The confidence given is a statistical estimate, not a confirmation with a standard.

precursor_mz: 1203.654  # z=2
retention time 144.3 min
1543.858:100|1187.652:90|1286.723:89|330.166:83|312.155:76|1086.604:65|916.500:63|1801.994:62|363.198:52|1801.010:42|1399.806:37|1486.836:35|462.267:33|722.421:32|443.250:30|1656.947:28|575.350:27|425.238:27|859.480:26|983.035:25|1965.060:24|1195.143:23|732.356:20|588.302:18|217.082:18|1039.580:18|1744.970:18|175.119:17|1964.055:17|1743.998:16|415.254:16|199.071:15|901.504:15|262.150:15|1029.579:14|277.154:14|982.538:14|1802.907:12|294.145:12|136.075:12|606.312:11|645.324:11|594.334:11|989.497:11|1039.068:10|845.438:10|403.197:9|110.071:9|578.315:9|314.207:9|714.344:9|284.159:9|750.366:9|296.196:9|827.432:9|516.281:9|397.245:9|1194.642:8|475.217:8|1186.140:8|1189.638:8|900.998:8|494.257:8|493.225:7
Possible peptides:
1. ESILYGSLGSIVTGLGHFLVTSR | 0.99
PTMs: none; Elemental formula: C109H176N28O33; Calculated mass: 2405.2955 Da; Share of listed intensity explained: 85%; Protein match: Cytochrome c oxidase assembly protein COX20, mitochondrial (Cox20, Q9D7J4); Position in protein: 31-53; Protein's organism: Mus musculus; Neutral mass: 2405.293 Da; Residues the ladder does not order: E1-S2, G6-S7
Peak labels:
1543.858:100 y15|1187.652:90 y11|1286.723:89 y12|330.166:83 b3|312.155:76 b3-H2O|1086.604:65 y10|916.500:63 y8|1801.994:62 unknown|363.198:52 y3|1801.010:42 y18|1399.806:37 y13|1486.836:35 y14|462.267:33 y4|722.421:32 y6|443.250:30 b4|1656.947:28 y16|575.350:27 y5|425.238:27 b4-H2O|859.480:26 y7|983.035:25 y19 2+ M+1|1965.060:24 y19 M+1|1195.143:23 p-NH3 2+|732.356:20 b7-H2O|588.302:18 b5-H2O|217.082:18 b2|1039.580:18 unknown|1744.970:18 unknown|175.119:17 y1|1964.055:17 y19|1743.998:16 unknown|415.254:16 a4|199.071:15 b2-H2O|901.504:15 y18 2+ M+1|262.150:15 y2|1029.579:14 y9|277.154:14 LY internal|982.538:14 y19 2+|1802.907:12 unknown|294.145:12 unknown|136.075:12 Y immonium|606.312:11 b5|645.324:11 b6-H2O|594.334:11 y11 2+|989.497:11 b10-H2O|1039.068:10 y20 2+|845.438:10 b8-H2O|403.197:9 unknown|110.071:9 H immonium|578.315:9 a5|314.207:9 SIL internal|714.344:9 unknown|284.159:9 unknown|750.366:9 b7|296.196:9 SIL-H2O internal|827.432:9 unknown|516.281:9 unknown|397.245:9 unknown|1194.642:8 p-H2O 2+|475.217:8 unknown|1186.140:8 unknown|1189.638:8 unknown|900.998:8 y18 2+|494.257:8 unknown|493.225:7 unknown

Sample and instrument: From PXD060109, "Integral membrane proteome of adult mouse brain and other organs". The sample was sourced from Mus musculus. The proteins were cleaved with trypsin.